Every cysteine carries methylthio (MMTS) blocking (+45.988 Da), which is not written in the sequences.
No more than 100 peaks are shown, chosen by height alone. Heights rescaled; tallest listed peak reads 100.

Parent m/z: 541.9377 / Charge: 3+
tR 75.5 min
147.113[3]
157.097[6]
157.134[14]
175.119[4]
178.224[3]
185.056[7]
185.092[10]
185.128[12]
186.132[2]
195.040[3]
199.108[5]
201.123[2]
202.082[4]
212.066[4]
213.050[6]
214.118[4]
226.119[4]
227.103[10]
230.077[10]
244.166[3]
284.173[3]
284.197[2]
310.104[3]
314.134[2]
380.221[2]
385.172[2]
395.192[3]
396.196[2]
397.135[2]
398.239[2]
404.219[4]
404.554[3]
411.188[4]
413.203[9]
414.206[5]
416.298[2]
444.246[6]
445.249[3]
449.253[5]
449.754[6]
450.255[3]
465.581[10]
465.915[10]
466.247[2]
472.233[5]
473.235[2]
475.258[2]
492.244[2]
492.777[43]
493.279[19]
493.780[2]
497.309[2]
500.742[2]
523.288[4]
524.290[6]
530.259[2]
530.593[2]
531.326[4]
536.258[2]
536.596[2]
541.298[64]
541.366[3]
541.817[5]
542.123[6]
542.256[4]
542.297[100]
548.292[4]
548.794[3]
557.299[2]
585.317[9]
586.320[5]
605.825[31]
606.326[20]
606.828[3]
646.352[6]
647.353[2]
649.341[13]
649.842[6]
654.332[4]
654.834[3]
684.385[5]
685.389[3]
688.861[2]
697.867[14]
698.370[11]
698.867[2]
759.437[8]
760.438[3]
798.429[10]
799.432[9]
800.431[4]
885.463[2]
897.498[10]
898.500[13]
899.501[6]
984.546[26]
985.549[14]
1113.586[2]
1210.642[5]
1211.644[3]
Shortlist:
- DNPSPEPQLDDIKR | 0.99
Mods: none
Monoisotopic mass: 1622.7900 Da
Intensity explained: 47%
Protein: ELL-associated factor 1 (Eaf1, Q9D4C5)
Position in protein: 162-175
Measured neutral mass: 1622.791 Da
Interpreted peaks: internal-PS-CO 157.097; y1+ 175.119; internal-PS 185.092; internal-PE-CO 199.108; a2+ 202.082; b2-H2O+ 212.066; b2-NH3+ 213.050; internal-PQ 226.119; internal-PE 227.103; b2+ 230.077; b3-NH3+ 310.104; internal-SPE 314.134; y6++ 380.221; b4-NH3+ 397.135; internal-PSPE 411.188; y3+ 416.298; y7++ 444.246; y12+++ 465.581; y12+++ isotope 465.915; y12+++ 2nd isotope 466.247; y8++ 492.777; y8++ isotope 493.279; y8++ 2nd isotope 493.780; y4+ 531.326; precursor-NH3+++ 536.258; precursor-NH3+++ isotope 536.596; y9-H2O++ 548.292; y9-H2O++ isotope 548.794; y9++ 557.299; y10++ 605.825; y10++ isotope 606.326; y10++ 2nd isotope 606.828; y5+ 646.352; y5+ isotope 647.353; y11++ 649.341; y11++ isotope 649.842; y12-H2O++ 688.861; y12++ 697.867; y12++ isotope 698.370; y12++ 2nd isotope 698.867; y6+ 759.437; y6+ isotope 760.438; y8+ 984.546; y8+ isotope 985.549; y9+ 1113.586; y10+ 1210.642; y10+ isotope 1211.644
Probably mixed in: AIVNVIGMHK, charge 2, m/z 541.31; its peaks: y1+ 147.113; b2+ 185.128; y2+ 284.173; b3+ 284.197; b4+ 398.239; y4+ 472.233; b5+ 497.309; y5+ 585.317; y6+ 684.385; y7+ 798.429; y8+ 897.498

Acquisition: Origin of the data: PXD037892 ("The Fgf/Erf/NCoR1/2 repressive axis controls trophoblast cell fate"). The sample was sourced from Mus musculus. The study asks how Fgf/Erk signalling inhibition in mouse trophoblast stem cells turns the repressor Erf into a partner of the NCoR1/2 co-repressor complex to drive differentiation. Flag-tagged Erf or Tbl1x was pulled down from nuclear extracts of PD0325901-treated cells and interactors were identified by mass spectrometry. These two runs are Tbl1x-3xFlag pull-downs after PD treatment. Sample conditions: strain: TSGFP trophoblast stem cell line; material: trophoblast stem cells; genotype: Tbl1x-3xFlag overexpression; treatment: PD0325901; dose: 3 µM; extract: anti-FLAG co-immunoprecipitation of nuclear extract, on-bead digest; method: Orbitrap Fusion Lumos. Digested with trypsin. Spectra were acquired by HCD fragmentation.